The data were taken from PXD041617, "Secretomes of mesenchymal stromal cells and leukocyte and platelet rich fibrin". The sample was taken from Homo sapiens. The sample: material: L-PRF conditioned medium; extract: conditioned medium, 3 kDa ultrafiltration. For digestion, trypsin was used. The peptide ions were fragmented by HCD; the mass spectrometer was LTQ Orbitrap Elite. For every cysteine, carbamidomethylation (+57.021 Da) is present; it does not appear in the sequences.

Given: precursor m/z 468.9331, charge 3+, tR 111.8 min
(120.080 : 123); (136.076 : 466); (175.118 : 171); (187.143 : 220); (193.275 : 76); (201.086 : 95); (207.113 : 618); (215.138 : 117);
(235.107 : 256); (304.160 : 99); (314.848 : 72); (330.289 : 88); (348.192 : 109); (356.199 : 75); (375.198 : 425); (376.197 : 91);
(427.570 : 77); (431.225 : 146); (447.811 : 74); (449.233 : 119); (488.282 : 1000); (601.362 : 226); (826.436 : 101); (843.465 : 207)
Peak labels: 175.118 y1, 304.160 y2, 375.198 y3, 488.282 y4, 601.362 y5, 843.465 y7, 235.107 b2, 348.192 b3, 449.233 b4, 826.436 y7-NH3, 431.225 b4-H2O, 207.113 a2, 187.143 internal-LT-CO, 201.086 internal-AE, 215.138 internal-LT, 136.076 immonium Y
Suggested sequence: AYLTINQLLAER (confident)
Modified residues: none; Error: +0.1 ppm; Explained intensity: 87%; Backbone bonds with an ion: 9 of 11; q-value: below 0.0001; Order taken from the database: A1-Y2, N6-Q7